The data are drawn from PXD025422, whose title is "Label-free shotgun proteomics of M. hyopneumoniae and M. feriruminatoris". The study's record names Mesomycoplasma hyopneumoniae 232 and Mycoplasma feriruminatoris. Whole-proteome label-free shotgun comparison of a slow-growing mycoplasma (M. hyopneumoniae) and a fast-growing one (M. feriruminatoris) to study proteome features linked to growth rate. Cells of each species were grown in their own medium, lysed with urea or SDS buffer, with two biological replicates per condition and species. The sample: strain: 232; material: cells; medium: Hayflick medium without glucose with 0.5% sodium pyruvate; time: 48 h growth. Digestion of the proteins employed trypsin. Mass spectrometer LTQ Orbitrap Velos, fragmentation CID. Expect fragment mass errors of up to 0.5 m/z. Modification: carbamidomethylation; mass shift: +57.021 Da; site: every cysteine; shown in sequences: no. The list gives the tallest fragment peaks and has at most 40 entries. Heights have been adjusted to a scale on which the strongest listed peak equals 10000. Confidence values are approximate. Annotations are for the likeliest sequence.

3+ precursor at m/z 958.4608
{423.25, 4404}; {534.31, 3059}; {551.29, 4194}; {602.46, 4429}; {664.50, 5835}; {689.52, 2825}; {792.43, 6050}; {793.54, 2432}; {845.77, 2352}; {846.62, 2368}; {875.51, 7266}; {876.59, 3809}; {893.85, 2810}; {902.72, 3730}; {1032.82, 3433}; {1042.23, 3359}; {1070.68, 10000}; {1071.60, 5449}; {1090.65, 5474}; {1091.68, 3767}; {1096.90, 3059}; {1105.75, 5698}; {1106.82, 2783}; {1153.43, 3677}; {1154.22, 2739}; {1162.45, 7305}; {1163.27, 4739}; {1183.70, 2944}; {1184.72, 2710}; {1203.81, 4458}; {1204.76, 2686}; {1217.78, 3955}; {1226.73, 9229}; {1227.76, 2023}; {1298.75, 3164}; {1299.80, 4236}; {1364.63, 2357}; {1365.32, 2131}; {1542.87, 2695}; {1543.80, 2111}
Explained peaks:
y8 1070.68
b19++ 1162.45
b7 875.51
y6 792.43
y5 664.50
b18++ 1105.75
b9 1090.65
y8 M+1 1071.60
b10 1203.81
b5 602.46
y3 423.25
b21++ 1299.80
y4 551.29
b7 M+1 876.59
b9 M+1 1091.68
b15++ 902.72
b17-H2O++ 1032.82
y10 1298.75
y9 1183.70
b6 689.52
y9 M+1 1184.72
y12 1542.87
b10 M+1 1204.76
y6 M+1 793.54
b22++ 1364.63
b14++ 845.77
y12 M+1 1543.80
First choice: RLNFASWSQLQDEDLDYQIQFEK (confidence 0.99)
Modified residues: none; Formula: C129H189N33O42; Monoisotopic mass: 2872.3668 Da; Precursor error: -2.2 ppm; Backbone bonds with an ion: 15 of 22; Measured neutral mass: 2872.361 Da; Residues the ladder does not order: R1-A5, S8-Q9, D12-E13, D16-Y17